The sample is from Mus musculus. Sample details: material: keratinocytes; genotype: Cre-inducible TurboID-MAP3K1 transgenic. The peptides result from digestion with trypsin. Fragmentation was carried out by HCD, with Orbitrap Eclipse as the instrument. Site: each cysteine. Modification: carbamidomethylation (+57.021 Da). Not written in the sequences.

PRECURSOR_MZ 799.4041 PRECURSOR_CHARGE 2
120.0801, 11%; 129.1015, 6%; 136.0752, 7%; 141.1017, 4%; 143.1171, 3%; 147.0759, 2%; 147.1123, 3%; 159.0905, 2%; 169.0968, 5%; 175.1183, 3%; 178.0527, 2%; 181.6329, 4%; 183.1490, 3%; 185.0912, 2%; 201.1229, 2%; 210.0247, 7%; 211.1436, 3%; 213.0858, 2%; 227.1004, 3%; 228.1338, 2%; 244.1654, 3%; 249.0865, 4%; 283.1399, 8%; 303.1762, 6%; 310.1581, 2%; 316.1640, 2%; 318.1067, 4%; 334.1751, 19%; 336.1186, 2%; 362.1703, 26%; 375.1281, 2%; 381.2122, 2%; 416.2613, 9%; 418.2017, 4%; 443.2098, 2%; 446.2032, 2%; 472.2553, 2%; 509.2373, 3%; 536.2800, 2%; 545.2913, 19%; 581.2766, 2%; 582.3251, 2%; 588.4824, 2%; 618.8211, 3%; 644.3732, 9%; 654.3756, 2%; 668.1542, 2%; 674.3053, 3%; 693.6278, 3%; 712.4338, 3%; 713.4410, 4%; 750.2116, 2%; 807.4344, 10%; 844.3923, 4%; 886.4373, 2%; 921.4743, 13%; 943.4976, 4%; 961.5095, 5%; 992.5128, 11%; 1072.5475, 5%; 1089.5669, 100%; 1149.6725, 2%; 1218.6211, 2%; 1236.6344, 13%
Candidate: [Formyl]-YGLFPANYVELRQ
How sure: 0.85
Not ruled out: anything else (prob. 0.15)
Calculated monoisotopic mass: 1596.7936 Da | Mass error: +0.0 ppm | Share of listed intensity explained: 73% | Backbone bonds with an ion: 10 of 12 | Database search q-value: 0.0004 | From protein: Src substrate cortactin (Cttn, Q60598) | Organism: Mus musculus
Ions assigned:
* 120.0801 = Imm-F
* 136.0752 = Imm-Y
* 141.1017 = internal-PA-CO
* 147.0759 = y1
* 169.0968 = internal-PA
* 249.0865 = b2
* 283.1399 = internal-PAN
* 303.1762 = y2
* 316.1640 = internal-FPA
* 334.1751 = a3
* 362.1703 = b3
* 416.2613 = y3
* 446.2032 = internal-PANY
* 509.2373 = b4
* 536.2800 = y9-H2O²⁺
* 545.2913 = y9²⁺
* 618.8211 = y10²⁺
* 644.3732 = y5
* 807.4344 = y6
* 921.4743 = y7
* 992.5128 = y8
* 1072.5475 = y9-NH3
* 1089.5669 = y9
* 1218.6211 = y10-H2O
* 1236.6344 = y10